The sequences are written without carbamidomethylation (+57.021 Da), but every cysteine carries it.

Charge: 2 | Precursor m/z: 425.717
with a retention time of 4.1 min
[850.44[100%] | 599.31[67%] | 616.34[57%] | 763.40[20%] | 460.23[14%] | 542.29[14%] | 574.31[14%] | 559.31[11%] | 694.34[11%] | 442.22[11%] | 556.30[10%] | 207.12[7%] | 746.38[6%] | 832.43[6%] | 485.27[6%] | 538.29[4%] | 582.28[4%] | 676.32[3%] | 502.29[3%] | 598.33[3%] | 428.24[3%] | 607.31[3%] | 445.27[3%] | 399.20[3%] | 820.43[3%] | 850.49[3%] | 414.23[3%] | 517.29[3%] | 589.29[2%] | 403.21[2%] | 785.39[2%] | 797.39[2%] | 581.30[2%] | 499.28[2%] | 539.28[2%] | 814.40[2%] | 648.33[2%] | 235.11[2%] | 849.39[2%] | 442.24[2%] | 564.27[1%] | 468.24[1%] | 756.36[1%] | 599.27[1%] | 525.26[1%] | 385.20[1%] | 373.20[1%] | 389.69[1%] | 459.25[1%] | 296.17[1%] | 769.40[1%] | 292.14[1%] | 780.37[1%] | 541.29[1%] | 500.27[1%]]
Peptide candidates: {"SFGGGGGRR": 0.99}
Mods: none; Calculated mass: 849.4205 Da; Share of listed intensity explained: 70%; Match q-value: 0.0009; Measured neutral mass: 849.419 Da; Stretches of unproven order: G6-R8
Annotation: precursor 850.44, y7-NH3 599.31, y7 616.34, y8 763.40, y6-NH3 542.29, y6 559.31, a2 207.12, y8-NH3 746.38, y5-NH3 485.27, b8 676.32, y5 502.29, y4-NH3 428.24, y4 445.27, a8 648.33, b2 235.11, b3 292.14

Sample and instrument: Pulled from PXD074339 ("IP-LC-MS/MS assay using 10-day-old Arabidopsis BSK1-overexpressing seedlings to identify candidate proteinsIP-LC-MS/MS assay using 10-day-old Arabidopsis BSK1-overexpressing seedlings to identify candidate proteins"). The sample comes from Arabidopsis thaliana. Conditions of this sample: material: seedlings; time: 10 days; extract: anti-GFP immunoprecipitation. Proteins were proteolysed with trypsin. Instrument: timsTOF Pro; fragmentation: CID.